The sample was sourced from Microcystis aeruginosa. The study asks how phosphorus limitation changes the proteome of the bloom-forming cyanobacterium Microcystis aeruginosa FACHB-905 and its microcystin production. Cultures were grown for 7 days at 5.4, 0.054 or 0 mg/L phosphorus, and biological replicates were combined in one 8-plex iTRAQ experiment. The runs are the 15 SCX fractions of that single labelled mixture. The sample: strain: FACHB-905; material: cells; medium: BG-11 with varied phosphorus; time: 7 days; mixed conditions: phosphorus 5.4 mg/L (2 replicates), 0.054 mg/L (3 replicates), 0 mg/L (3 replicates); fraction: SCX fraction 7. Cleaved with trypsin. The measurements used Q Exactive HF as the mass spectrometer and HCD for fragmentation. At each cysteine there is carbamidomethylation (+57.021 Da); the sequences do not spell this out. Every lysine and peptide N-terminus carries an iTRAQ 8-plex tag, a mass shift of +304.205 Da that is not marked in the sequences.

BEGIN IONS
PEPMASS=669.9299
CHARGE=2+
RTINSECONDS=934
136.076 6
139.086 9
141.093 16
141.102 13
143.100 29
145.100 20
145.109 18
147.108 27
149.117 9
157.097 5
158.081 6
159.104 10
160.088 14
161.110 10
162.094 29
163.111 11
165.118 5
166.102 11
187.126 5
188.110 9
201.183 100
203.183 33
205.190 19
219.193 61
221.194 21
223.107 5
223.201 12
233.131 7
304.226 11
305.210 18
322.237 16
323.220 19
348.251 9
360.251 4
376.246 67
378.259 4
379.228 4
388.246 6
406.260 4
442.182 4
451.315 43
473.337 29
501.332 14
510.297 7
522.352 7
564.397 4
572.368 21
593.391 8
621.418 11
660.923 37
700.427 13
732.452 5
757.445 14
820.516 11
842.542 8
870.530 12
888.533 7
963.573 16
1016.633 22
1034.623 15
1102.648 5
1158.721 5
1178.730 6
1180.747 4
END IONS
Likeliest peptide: TLAQGLK, high, 95%
Modified residues: only the fixed ones
Precursor error: -3.0 ppm
Bonds covered: 5 of 6
Fragment ions: 451.315 [y1], 564.397 [y2], 621.418 [y3], 820.516 [y5], 406.260 [b1], 888.533 [b6], 732.452 [y4-NH3], 501.332 [b2-H2O], 572.368 [b3-H2O], 700.427 [b4-H2O], 757.445 [b5-H2O], 870.530 [b6-H2O], 378.259 [a1], 660.923 [p-H2O++], 305.210 [cleaved tag]